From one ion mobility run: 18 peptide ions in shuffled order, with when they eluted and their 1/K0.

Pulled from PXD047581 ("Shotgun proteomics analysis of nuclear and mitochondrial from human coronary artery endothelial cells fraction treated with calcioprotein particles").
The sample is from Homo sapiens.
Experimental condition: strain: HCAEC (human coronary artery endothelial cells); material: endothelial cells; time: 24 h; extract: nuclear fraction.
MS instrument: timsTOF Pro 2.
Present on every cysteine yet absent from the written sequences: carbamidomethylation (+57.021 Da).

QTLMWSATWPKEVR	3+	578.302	33.1	0.893
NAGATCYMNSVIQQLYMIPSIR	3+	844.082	51.6	1.050
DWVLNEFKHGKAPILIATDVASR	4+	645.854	40.9	0.904
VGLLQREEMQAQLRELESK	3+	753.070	30.0	0.980
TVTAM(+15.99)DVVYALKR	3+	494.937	27.3	0.768
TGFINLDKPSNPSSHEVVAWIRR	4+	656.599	31.0	0.903
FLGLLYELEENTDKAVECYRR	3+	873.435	47.1	1.073
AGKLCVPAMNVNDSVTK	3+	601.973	23.1	0.804
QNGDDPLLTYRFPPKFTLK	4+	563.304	38.9	0.902
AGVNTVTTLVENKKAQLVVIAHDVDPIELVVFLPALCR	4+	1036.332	52.2	1.055
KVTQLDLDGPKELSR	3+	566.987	18.3	0.845
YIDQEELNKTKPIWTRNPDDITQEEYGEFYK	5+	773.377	34.8	1.014
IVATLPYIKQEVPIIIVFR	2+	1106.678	50.6	1.330
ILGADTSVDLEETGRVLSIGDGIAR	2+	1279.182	44.2	1.443
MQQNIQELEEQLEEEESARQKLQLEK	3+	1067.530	36.5	1.161
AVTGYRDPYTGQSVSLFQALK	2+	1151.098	37.9	1.263
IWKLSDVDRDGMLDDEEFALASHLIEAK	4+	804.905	47.7	1.014
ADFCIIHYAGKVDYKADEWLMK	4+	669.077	39.3	0.919